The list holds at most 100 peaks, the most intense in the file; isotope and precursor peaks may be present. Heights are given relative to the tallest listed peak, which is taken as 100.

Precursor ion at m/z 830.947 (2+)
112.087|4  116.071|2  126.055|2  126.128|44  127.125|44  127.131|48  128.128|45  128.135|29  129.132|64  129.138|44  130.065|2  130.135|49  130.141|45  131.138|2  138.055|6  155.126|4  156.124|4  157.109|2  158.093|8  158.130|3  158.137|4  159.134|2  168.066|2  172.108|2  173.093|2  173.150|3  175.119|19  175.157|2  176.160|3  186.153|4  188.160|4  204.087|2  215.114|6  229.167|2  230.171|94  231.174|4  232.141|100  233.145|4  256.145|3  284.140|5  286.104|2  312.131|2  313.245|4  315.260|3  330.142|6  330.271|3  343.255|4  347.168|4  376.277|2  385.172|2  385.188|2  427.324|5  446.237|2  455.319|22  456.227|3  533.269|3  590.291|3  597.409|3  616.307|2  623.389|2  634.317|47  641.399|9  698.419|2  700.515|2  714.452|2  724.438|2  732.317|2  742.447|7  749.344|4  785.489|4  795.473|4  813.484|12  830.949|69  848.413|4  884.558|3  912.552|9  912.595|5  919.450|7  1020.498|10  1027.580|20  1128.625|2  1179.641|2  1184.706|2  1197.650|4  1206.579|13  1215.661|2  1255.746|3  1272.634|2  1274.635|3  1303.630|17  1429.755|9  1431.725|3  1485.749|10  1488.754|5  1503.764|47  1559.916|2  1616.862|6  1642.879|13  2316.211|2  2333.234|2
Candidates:
1. K(+229.16)PWTAVDTSVDGR (prob. 95%)
Monoisotopic mass: 1659.8783 Da
Share of listed intensity explained: 84%
Backbone bonds with an ion: 12 of 12
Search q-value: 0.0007
Protein: Cation-independent mannose-6-phosphate receptor (IGF2R, P11717)
Residues: 1104-1116
Taxon: Homo sapiens
Precursor neutral mass: 1659.879 Da
Ions assigned: 112.087 = imm(R-NH3) | 126.128 = tag reporter | 127.125 = tag reporter | 127.131 = tag reporter | 128.128 = tag reporter | 128.135 = tag reporter | 129.132 = tag reporter | 129.138 = tag reporter | 130.135 = tag reporter | 130.141 = tag reporter | 131.138 = tag reporter | 157.109 = y1-H2O+ | 158.093 = y1-NH3+ | 173.093 = int TA | 175.119 = y1+ | 215.114 = y2-NH3+ | 230.171 = cleaved tag | 231.174 = cleaved tag isotope | 232.141 = y2+ | 233.145 = y2+ isotope | 256.145 = int PW-CO | 284.140 = int PW | 330.142 = y3-NH3+ | 330.271 = a1+ | 347.168 = y3+ | 385.188 = int PWT | 427.324 = a2+ | 446.237 = y4+ | 455.319 = b2+ | 456.227 = int PWTA | 533.269 = y5+ | 616.307 = y6-H2O+ | 623.389 = b3-H2O+ | 634.317 = y6+ | 641.399 = b3+ | 714.452 = a4+ | 724.438 = b4-H2O+ | 732.317 = y7-NH3+ | 742.447 = b4+ | 749.344 = y7+ | 785.489 = a5+ | 795.473 = b5-H2O+ | 813.484 = b5+ | 830.949 = p++ | 848.413 = y8+ | 884.558 = a6+ | 912.552 = b6+ | 919.450 = y9+ | 1020.498 = y10+ | 1027.580 = b7+ | 1128.625 = b8+ | 1197.650 = b9-H2O+ | 1206.579 = y11+ | 1215.661 = b9+ | 1303.630 = y12+ | 1429.755 = b11+

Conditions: The sample derives from Homo sapiens. Conditions of this sample: strain: iPSC line with NKX2-1 GFP and SFTPC tdTomato reporters; material: iPSC-derived alveolar epithelial type 2 cells; genotype: doxycycline-inducible KRAS G12D in AAVS1; extract: whole proteome; tmt mix: doxycycline vs vehicle. Proteins were cut into peptides with trypsin. These spectra were measured on Q Exactive HF-X. Processing: isotope clusters collapsed and converted to charge 1; other peaks left as measured.